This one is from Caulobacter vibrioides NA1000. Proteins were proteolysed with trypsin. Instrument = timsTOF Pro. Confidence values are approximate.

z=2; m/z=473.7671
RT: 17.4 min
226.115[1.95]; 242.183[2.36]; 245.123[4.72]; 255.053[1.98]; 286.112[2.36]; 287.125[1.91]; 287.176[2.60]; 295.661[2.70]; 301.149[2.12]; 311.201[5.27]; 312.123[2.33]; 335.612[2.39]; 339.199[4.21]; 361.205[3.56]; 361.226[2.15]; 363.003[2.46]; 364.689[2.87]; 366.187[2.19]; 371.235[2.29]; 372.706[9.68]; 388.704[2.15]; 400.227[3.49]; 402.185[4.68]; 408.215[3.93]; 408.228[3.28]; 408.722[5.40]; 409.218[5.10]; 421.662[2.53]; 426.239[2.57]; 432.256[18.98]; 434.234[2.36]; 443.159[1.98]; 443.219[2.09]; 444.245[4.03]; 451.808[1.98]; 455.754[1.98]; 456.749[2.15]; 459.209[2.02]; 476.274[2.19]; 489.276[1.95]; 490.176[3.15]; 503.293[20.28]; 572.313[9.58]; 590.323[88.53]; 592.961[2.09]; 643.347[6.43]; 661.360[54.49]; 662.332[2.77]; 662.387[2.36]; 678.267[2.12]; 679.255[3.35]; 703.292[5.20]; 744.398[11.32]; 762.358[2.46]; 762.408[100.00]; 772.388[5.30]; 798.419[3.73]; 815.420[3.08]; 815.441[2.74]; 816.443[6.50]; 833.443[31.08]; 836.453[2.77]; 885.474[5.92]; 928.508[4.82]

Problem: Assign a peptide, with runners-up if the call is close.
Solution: LATASAAVSR (high, 99%)

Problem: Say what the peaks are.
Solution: y8 (762.41) | y6 (590.32) | y7 (661.36) | y9 (833.44) | y5 (503.29) | y4 (432.26) | y8-H2O (744.40) | y8-H2O 2+ (372.71) | y6-H2O (572.31) | y7-H2O (643.35) | y2-NH3 (245.12) | b4-H2O (339.20) | b5 (444.25) | y9-H2O 2+ (408.23) | y9-H2O (815.44) | y6 2+ (295.66) | b5-H2O (426.24) | internal ASAA (301.15)

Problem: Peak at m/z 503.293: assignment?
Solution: The peak at m/z 503.293 is the ion y5, which here means the last 5 residues (AAVSR), charge 1+.